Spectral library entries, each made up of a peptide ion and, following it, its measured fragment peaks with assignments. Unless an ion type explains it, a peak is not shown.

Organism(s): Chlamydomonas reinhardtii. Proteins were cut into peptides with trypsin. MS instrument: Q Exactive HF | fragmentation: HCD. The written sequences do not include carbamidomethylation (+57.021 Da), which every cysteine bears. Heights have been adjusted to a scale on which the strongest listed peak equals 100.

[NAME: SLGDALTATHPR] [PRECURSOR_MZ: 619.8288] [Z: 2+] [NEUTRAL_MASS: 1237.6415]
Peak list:
[110.072, 3] [H immonium]
[157.134, 2] [AL-CO internal]
[173.129, 100] [a2]
[175.119, 5] [y1]
[185.129, 2] [AL internal]
[201.124, 29] [b2]
[244.093, 11] [GDA internal]
[255.146, 2] [y2-NH3]
[258.145, 6] [b3]
[272.172, 26] [y2]
[286.140, 3] [LGD internal]
[341.685, 2] [y6(2+)]
[355.160, 6] [b4-H2O]
[357.175, 4] [LGDA internal]
[373.172, 7] [b4]
[409.231, 10] [y3]
[416.214, 4] [a5]
[424.739, 3] [y8-H2O(2+)]
[426.197, 8] [b5-H2O]
[444.208, 6] [b5]
[510.279, 13] [y4]
[510.764, 2] [y10-H2O(2+)]
[519.769, 3] [y10(2+)]
[539.284, 2] [b6-H2O]
[581.316, 21] [y5]
[664.351, 3] [y6-H2O]
[682.363, 58] [y6]
[795.448, 30] [y7]
[866.485, 20] [y8]
[981.513, 6] [y9]
[1021.510, 2] [y10-NH3]
[1038.533, 40] [y10]
Assignment confidence: 0.99

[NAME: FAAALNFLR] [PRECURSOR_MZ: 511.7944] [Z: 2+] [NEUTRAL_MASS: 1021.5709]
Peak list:
[115.087, 5] [AA-CO internal]
[120.081, 100] [F immonium]
[143.082, 5] [AA internal]
[157.133, 2] [AL-CO internal]
[158.092, 2] [y1-NH3]
[175.119, 13] [y1]
[185.129, 2] [AL internal]
[191.118, 41] [a2]
[214.119, 3] [AAA internal]
[219.113, 36] [b2]
[228.134, 2] [LN internal]
[233.164, 1] [FL-CO internal]
[256.166, 2] [AAL internal]
[261.160, 1] [FL internal]
[262.119, 1] [NF internal]
[271.176, 3] [y2-NH3]
[288.202, 3] [y2]
[290.150, 12] [b3]
[299.171, 1] [ALN internal]
[361.187, 2] [b4]
[375.200, 2] [LNF internal]
[418.244, 2] [y3-NH3]
[435.271, 4] [y3]
[474.269, 3] [b5]
[532.289, 3] [y4-NH3]
[549.315, 13] [y4]
[662.398, 16] [y5]
[733.435, 17] [y6]
[787.444, 1] [y7-NH3]
[804.472, 42] [y7]
[875.510, 14] [y8]
Assignment confidence: 0.99

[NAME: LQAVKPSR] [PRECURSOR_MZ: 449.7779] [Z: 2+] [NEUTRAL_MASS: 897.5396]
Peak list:
[101.072, 6] [Q immonium]
[112.087, 3] [R-NH3 immonium]
[143.118, 11] [AV-CO internal]
[158.092, 4] [y1-NH3]
[171.113, 15] [AV internal]
[172.108, 2] [QA-CO internal]
[175.119, 25] [y1]
[200.103, 5] [QA internal]
[214.155, 5] [a2]
[225.124, 20] [b2-NH3]
[228.170, 3] [VK internal]
[242.150, 52] [b2]
[244.153, 6] [y4(2+)]
[299.171, 4] [QAV internal]
[313.187, 26] [b3]
[329.205, 17] [y6(2+)]
[342.177, 8] [y3-NH3]
[359.204, 45] [y3]
[384.228, 26] [y7-H2O(2+)]
[384.724, 37] [y7-NH3(2+)]
[393.235, 15] [y7(2+)]
[487.299, 33] [y4]
[586.367, 31] [y5]
[640.379, 4] [y6-NH3]
[657.404, 100] [y6]
[768.439, 7] [y7-NH3]
[785.462, 8] [y7]
Assignment confidence: 0.99

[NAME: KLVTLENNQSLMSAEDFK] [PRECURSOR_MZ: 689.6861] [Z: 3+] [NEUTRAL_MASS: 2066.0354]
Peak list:
[101.072, 18] [Q immonium]
[102.055, 13] [E immonium]
[104.053, 19] [M immonium]
[120.081, 69] [F immonium]
[129.102, 100] [y1-H2O]
[130.086, 19] [y1-NH3]
[147.113, 36] [y1]
[242.186, 10] [b2]
[294.181, 61] [y2]
[316.115, 8] [AED internal]
[323.244, 10] [b3-H2O]
[341.255, 37] [b3]
[403.146, 15] [SAED internal]
[409.207, 18] [y3]
[442.303, 13] [b4]
[456.758, 11] [b8(2+)]
[538.253, 15] [y4]
[555.385, 22] [b5]
[609.287, 21] [y5]
[684.431, 17] [b6]
[696.318, 69] [y6]
[798.474, 15] [b7]
[827.361, 71] [y7]
[912.508, 10] [b8]
[940.443, 34] [y8]
[1027.473, 35] [y9]
[1110.574, 11] [b10-NH3]
Assignment confidence: 0.99

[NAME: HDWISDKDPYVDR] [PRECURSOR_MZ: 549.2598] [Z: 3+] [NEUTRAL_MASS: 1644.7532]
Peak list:
[110.072, 97] [H immonium]
[159.091, 9] [W immonium]
[175.119, 46] [y1]
[253.093, 57] [b2]
[325.169, 28] [y5(2+)]
[389.215, 19] [y3]
[421.160, 9] [b3-H2O]
[439.172, 24] [b3]
[446.189, 9] [SDKD internal]
[490.221, 10] [b8-H2O(2+)]
[499.223, 11] [b8(2+)]
[552.273, 33] [y4]
[649.330, 100] [y5]
Assignment confidence: 0.99